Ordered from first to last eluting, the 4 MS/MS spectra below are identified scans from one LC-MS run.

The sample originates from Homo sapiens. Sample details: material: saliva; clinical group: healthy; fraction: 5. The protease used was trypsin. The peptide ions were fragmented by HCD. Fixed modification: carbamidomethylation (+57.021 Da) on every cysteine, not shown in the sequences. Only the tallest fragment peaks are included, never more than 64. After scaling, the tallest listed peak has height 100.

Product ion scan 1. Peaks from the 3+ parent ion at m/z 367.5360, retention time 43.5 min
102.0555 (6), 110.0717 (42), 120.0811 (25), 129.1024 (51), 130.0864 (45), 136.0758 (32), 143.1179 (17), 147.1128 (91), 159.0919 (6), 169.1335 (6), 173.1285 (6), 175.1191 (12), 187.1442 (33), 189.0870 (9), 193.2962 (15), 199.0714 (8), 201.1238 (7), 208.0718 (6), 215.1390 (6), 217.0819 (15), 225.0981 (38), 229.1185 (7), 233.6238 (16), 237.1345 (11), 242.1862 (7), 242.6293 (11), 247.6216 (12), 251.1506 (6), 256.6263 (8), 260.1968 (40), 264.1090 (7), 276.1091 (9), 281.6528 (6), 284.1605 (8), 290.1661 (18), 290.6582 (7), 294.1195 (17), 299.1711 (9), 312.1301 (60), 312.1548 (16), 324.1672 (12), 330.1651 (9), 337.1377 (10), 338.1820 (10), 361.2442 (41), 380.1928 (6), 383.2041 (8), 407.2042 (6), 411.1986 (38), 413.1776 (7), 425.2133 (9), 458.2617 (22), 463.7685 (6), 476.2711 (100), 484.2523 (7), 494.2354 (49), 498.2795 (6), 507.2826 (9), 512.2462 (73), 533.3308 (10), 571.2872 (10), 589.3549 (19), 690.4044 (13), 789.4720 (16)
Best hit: SSHVTIDTLK - 0.99
PTMs: none
Taxon: Homo sapiens
Peaks accounted for:
102.0555 6 n/a
110.0717 42 immonium H
120.0811 25 n/a
129.1024 51 y1-18
130.0864 45 y1-17
136.0758 32 n/a
143.1179 17 n/a
147.1128 91 y1
159.0919 6 n/a
169.1335 6 n/a
173.1285 6 int(VT-28)
175.1191 12 n/a
187.1442 33 int(TI-28)
189.0870 9 int(DT-28)
193.2962 15 n/a
199.0714 8 int(DT-18)
201.1238 7 int(VT)
208.0718 6 n/a
215.1390 6 int(TI)
217.0819 15 int(DT)
225.0981 38 int(SH)
229.1185 7 int(ID)
233.6238 16 n/a
237.1345 11 int(HV)
242.1862 7 y2-18
242.6293 11 n/a
247.6216 12 b5-18(2+)
251.1506 6 n/a
256.6263 8 b5(2+)
260.1968 40 y2
264.1090 7 n/a
276.1091 9 n/a
281.6528 6 n/a
284.1605 8 n/a
290.1661 18 n/a
290.6582 7 n/a
294.1195 17 b3-18
299.1711 9 n/a
312.1301 60 b3
312.1548 16 int(TID-18)
324.1672 12 int(SHV)
330.1651 9 int(TID)
337.1377 10 n/a
338.1820 10 int(HVT)
361.2442 41 y3
380.1928 6 n/a
383.2041 8 a4
407.2042 6 n/a
411.1986 38 b4
413.1776 7 n/a
425.2133 9 int(SHVT)
458.2617 22 y4-18
463.7685 6 y8(2+)
476.2711 100 y4
484.2523 7 a5
494.2354 49 b5-18
498.2795 6 y9-18(2+)
507.2826 9 y9(2+)
512.2462 73 b5
533.3308 10 n/a
571.2872 10 n/a
589.3549 19 y5
690.4044 13 y6
789.4720 16 y7

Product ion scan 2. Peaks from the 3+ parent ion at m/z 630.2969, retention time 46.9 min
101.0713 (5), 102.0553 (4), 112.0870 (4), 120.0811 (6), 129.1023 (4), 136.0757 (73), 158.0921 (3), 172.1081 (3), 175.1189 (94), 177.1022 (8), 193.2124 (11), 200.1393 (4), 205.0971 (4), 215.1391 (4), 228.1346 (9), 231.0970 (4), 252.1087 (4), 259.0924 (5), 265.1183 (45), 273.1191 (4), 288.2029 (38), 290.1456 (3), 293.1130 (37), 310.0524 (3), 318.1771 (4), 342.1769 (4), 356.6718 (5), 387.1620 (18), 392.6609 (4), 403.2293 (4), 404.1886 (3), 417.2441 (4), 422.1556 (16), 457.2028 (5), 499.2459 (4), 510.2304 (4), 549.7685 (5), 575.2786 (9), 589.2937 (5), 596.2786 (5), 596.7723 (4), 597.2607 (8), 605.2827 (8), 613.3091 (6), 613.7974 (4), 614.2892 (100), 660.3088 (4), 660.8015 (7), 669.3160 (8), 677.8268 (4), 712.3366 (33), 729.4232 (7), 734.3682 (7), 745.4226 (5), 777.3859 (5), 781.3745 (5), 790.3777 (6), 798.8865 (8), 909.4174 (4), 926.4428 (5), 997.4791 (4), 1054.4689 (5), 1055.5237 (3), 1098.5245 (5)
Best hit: YEELQQTAGR[+0.9840]HGDDLR - 0.99
PTMs: citrullination on R10
Taxon: Homo sapiens
Peaks accounted for:
101.0713 5 immonium Q
102.0553 4 immonium E
112.0870 4 immonium R-17
120.0811 6 n/a
129.1023 4 n/a
136.0757 73 immonium Y
158.0921 3 y1-17
172.1081 3 n/a
175.1189 94 y1
177.1022 8 n/a
193.2124 11 n/a
200.1393 4 n/a
205.0971 4 n/a
215.1391 4 n/a
228.1346 9 n/a
231.0970 4 int(EE-28)
252.1087 4 n/a
259.0924 5 int(EE)
265.1183 45 a2
273.1191 4 n/a
288.2029 38 y2
290.1456 3 n/a
293.1130 37 b2
310.0524 3 n/a
318.1771 4 n/a
342.1769 4 n/a
356.6718 5 y6(2+)
387.1620 18 n/a
392.6609 4 n/a
403.2293 4 y3
404.1886 3 n/a
417.2441 4 n/a
422.1556 16 b3
457.2028 5 n/a
499.2459 4 y9(2+)
510.2304 4 n/a
549.7685 5 y10(2+)
575.2786 9 y5
589.2937 5 n/a
596.2786 5 n/a
596.7723 4 n/a
597.2607 8 n/a
605.2827 8 y11-17(2+)
613.3091 6 n/a
613.7974 4 y11(2+)
614.2892 100 n/a
660.3088 4 n/a
660.8015 7 n/a
669.3160 8 y12-17(2+)
677.8268 4 y12(2+)
712.3366 33 y6
729.4232 7 n/a
734.3682 7 y13(2+)
745.4226 5 n/a
777.3859 5 n/a
781.3745 5 n/a
790.3777 6 y14-17(2+)
798.8865 8 y14(2+)
909.4174 4 y8-17
926.4428 5 y8
997.4791 4 y9
1054.4689 5 n/a
1055.5237 3 n/a
1098.5245 5 y10

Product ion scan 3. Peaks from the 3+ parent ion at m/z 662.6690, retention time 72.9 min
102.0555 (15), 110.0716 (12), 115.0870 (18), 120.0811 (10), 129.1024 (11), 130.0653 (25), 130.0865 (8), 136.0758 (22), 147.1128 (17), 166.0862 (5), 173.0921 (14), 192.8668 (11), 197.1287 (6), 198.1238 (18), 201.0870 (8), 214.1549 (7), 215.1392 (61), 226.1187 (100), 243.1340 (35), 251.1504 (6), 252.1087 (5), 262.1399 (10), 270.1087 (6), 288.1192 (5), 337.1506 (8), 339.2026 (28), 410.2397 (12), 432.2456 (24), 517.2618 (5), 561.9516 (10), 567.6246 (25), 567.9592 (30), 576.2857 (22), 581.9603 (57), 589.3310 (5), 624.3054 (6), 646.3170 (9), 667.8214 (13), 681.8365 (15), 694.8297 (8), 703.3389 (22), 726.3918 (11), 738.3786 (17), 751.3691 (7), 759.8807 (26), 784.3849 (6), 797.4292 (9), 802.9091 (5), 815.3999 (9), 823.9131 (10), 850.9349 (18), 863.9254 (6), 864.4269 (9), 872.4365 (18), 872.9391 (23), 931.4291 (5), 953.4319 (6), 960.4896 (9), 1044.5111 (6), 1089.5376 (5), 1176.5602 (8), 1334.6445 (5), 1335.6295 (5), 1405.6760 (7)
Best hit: LEPQIASASEYAHR[+0.9840]GLDK - 0.99
PTMs: citrullination on R14
Taxon: Homo sapiens
Peaks accounted for:
102.0555 15 immonium E
110.0716 12 immonium H
115.0870 18 n/a
120.0811 10 n/a
129.1024 11 y1-18
130.0653 25 n/a
130.0865 8 y1-17
136.0758 22 immonium Y
147.1128 17 y1
166.0862 5 n/a
173.0921 14 n/a
192.8668 11 n/a
197.1287 6 n/a
198.1238 18 n/a
201.0870 8 n/a
214.1549 7 n/a
215.1392 61 a2
226.1187 100 n/a
243.1340 35 b2
251.1504 6 n/a
252.1087 5 n/a
262.1399 10 y2
270.1087 6 int(ASE-18)
288.1192 5 int(ASE)
337.1506 8 n/a
339.2026 28 int(PQI)
410.2397 12 int(PQIA)
432.2456 24 y4
517.2618 5 n/a
561.9516 10 n/a
567.6246 25 n/a
567.9592 30 n/a
576.2857 22 n/a
581.9603 57 y16(3+)
589.3310 5 y5
624.3054 6 y11(2+)
646.3170 9 n/a
667.8214 13 y12(2+)
681.8365 15 n/a
694.8297 8 y13-17(2+)
703.3389 22 y13(2+)
726.3918 11 y6
738.3786 17 n/a
751.3691 7 y14-17(2+)
759.8807 26 y14(2+)
784.3849 6 n/a
797.4292 9 y7
802.9091 5 n/a
815.3999 9 y15-17(2+)
823.9131 10 y15(2+)
850.9349 18 n/a
863.9254 6 y16-17(2+)
864.4269 9 y16-17(2+) 13C
872.4365 18 y16(2+)
872.9391 23 y16(2+) 13C
931.4291 5 n/a
953.4319 6 n/a
960.4896 9 y8
1044.5111 6 n/a
1089.5376 5 y9
1176.5602 8 y10
1334.6445 5 y12
1335.6295 5 n/a
1405.6760 7 y13

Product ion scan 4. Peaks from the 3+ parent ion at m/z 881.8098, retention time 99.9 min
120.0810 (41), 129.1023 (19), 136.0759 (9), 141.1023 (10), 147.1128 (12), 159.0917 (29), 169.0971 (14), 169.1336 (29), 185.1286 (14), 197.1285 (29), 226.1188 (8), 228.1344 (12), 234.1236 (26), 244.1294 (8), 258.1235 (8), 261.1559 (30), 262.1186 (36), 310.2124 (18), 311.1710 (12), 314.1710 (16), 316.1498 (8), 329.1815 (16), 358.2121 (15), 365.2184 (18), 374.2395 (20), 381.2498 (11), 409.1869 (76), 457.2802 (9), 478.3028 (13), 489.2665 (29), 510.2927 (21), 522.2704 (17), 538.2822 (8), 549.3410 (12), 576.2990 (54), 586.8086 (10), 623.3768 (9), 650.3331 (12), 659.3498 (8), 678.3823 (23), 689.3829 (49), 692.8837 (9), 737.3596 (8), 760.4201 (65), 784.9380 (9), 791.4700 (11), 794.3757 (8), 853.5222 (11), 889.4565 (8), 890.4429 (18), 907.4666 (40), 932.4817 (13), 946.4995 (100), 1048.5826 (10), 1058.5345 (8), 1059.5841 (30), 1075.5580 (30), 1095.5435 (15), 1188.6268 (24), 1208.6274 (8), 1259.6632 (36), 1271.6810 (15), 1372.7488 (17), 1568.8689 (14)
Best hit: NFFLQSGLPAPVLAEIWALSDLNK - 0.99
PTMs: none
Taxon: Homo sapiens
Peaks accounted for:
120.0810 41 immonium F
129.1023 19 y1-18
136.0759 9 n/a
141.1023 10 int(PA-28)
147.1128 12 y1
159.0917 29 immonium W
169.0971 14 int(PA)
169.1336 29 int(PV-28)
185.1286 14 int(LA)
197.1285 29 int(PV)
226.1188 8 n/a
228.1344 12 int(LN)
234.1236 26 a2
244.1294 8 y2-17
258.1235 8 int(WA)
261.1559 30 y2
262.1186 36 b2
310.2124 18 int(PVL)
311.1710 12 int(LQS-18)
314.1710 16 int(LAE)
316.1498 8 int(LSD)
329.1815 16 int(LQS)
358.2121 15 n/a
365.2184 18 int(PAPV)
374.2395 20 y3
381.2498 11 int(APVL)
409.1869 76 b3
457.2802 9 n/a
478.3028 13 int(PAPVL)
489.2665 29 y4
510.2927 21 int(PVLAE)
522.2704 17 b4
538.2822 8 n/a
549.3410 12 int(PAPVLA)
576.2990 54 y5
586.8086 10 n/a
623.3768 9 int(PVLAEI)
650.3331 12 b5
659.3498 8 n/a
678.3823 23 n/a
689.3829 49 y6
692.8837 9 n/a
737.3596 8 b6
760.4201 65 y7
784.9380 9 y14(2+)
791.4700 11 n/a
794.3757 8 b7
853.5222 11 n/a
889.4565 8 b8-18
890.4429 18 b8-17
907.4666 40 b8
932.4817 13 n/a
946.4995 100 y8
1048.5826 10 n/a
1058.5345 8 b10-17
1059.5841 30 y9
1075.5580 30 b10
1095.5435 15 n/a
1188.6268 24 y10
1208.6274 8 n/a
1259.6632 36 y11
1271.6810 15 b12
1372.7488 17 y12
1568.8689 14 y14